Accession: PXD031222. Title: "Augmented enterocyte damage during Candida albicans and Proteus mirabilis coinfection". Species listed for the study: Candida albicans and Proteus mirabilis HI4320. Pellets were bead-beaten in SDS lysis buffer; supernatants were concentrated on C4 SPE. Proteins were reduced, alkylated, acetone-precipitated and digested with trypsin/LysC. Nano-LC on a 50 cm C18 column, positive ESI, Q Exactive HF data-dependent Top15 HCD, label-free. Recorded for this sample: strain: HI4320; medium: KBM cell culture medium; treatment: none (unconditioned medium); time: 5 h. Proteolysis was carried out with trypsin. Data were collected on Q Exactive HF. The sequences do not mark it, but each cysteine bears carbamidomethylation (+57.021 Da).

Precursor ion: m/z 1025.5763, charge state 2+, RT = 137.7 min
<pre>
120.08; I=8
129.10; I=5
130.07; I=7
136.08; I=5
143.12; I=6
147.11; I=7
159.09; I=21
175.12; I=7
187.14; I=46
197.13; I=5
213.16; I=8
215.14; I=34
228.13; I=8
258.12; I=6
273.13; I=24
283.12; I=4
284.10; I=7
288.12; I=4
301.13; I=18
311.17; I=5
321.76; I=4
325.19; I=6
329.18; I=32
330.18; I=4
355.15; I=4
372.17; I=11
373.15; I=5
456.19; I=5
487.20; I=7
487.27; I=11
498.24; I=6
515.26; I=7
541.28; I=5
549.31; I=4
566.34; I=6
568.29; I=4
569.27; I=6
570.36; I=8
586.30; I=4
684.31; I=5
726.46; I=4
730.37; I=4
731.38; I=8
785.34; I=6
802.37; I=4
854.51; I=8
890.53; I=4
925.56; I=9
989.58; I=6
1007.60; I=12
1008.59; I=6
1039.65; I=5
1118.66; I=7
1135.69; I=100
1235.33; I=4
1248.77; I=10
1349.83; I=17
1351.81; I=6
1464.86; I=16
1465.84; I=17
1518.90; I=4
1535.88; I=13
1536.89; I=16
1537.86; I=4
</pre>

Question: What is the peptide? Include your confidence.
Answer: TLNWADTLPLAQRPNLVK, firm

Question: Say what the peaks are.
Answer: 1135.69 = y10, 187.14 = a2, 215.14 = b2, 329.18 = b3, 273.13 = internal NW-CO, 159.09 = Imm-W, 301.13 = internal NW, 1349.83 = y12, 1464.86 = y13, 1536.89 = y14 M+1, 1535.88 = y14, 487.27 = a4, 372.17 = internal NWA, 1248.77 = y11, 925.56 = y8, 570.36 = y5, 854.51 = y7, 213.16 = internal LV, 228.13 = internal LN, 515.26 = b4, 147.11 = y1, 1118.66 = y10-NH3, 566.34 = internal PLAQR, 325.19 = internal PNL, 785.34 = b7-NH3, 258.12 = internal WA, 498.24 = b4-NH3, 569.27 = b5-NH3, 373.15 = internal WAD, 311.17 = b3-H2O, 129.10 = y1-H2O, 197.13 = b2-H2O, 726.46 = y6, 288.12 = internal ADT, 568.29 = b5-H2O, 586.30 = b5, 802.37 = b7

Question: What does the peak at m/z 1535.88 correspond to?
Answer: m/z 1535.88 represents y14, namely the last 14 residues (ADTLPLAQRPNLVK), charge 1+.

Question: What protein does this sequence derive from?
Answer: Hydrolase (PMI0600, B4ESU0, Proteus mirabilis), residues 124 to 141.